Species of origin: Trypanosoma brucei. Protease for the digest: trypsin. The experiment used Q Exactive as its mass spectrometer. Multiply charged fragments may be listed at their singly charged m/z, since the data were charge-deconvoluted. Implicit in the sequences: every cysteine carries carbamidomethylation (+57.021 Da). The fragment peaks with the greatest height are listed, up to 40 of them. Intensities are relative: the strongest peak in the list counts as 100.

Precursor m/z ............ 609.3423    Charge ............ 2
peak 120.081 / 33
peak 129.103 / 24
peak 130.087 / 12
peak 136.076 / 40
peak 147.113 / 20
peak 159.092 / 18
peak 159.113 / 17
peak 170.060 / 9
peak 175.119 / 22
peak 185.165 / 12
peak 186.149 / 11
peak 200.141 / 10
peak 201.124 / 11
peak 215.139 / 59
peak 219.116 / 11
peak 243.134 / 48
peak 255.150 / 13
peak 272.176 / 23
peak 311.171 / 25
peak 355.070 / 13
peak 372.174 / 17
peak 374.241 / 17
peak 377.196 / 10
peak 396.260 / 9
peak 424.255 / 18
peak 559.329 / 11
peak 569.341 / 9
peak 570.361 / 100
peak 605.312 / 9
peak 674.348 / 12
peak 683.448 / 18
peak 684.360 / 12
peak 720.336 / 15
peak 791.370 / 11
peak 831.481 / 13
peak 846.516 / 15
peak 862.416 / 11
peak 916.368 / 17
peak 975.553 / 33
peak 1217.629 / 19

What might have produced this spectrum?
IEEYLPVNIK
P(correct): 0.99

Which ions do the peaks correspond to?
129.10 = y1-H2O | 130.09 = y1-NH3 | 136.08 = immonium Y | 147.11 = y1 | 215.14 = a2 | 243.13 = b2 | 311.17 = int(PVN) | 372.17 = b3 | 374.24 = y3 | 424.26 = int(LPVN) | 570.36 = y5 | 683.45 = y6 | 846.52 = y7 | 975.55 = y8

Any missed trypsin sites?
Missed sites: 0.

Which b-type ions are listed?
b2 and b3.

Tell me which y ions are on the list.
y1, y3, y5, y6, y7 and y8.

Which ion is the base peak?
The peak at m/z 570.361 is y5: the last 5 residues (PVNIK), charge 1+.